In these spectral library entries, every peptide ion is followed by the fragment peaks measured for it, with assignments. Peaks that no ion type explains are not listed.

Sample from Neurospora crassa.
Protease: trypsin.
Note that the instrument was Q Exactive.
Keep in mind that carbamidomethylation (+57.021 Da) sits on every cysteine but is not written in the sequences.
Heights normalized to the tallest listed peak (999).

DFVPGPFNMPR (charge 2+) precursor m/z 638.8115
(120.08 : 133) [F immonium]
(127.09 : 89) [PG-CO internal]
(155.08 : 154) [PG internal]
(175.12 : 83) [y1]
(235.11 : 999) [a2]
(255.15 : 49) [y2-NH3]
(263.10 : 500) [b2]
(272.17 : 126) [y2]
(359.17 : 44) [PFN internal]
(381.19 : 202) [y6^2]
(399.20 : 39) [PGPF internal]
(403.21 : 61) [y3]
(409.70 : 45) [y7^2]
(458.23 : 176) [y8^2]
(517.26 : 169) [y4]
(644.29 : 37) [PGPFNM internal]
(664.33 : 197) [y5]
(761.38 : 202) [y6]
(818.40 : 388) [y7]
(898.43 : 48) [y8-NH3]
(915.45 : 813) [y8]
How sure: secure

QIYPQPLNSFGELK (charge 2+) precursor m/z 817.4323
(101.07 : 153) [a1]
(120.08 : 219) [F immonium]
(129.10 : 242) [y1-H2O]
(130.09 : 93) [y1-NH3]
(136.08 : 999) [Y immonium]
(147.11 : 167) [y1]
(183.15 : 119) [PL-CO internal]
(198.12 : 125) [PQ-CO internal]
(211.15 : 117) [PL internal]
(214.16 : 779) [a2]
(224.14 : 236) [b2-H2O]
(225.12 : 71) [b2-NH3]
(226.12 : 432) [PQ internal]
(242.15 : 430) [b2]
(260.20 : 87) [y2]
(325.19 : 152) [PLN internal]
(387.20 : 141) [b3-H2O]
(405.21 : 122) [b3]
(446.26 : 95) [y4]
(593.33 : 70) [y5]
(680.36 : 100) [y6]
(794.41 : 128) [y7]
(1004.54 : 600) [y9]
(1115.57 : 84) [y10-NH3]
(1229.66 : 179) [y11]
How sure: secure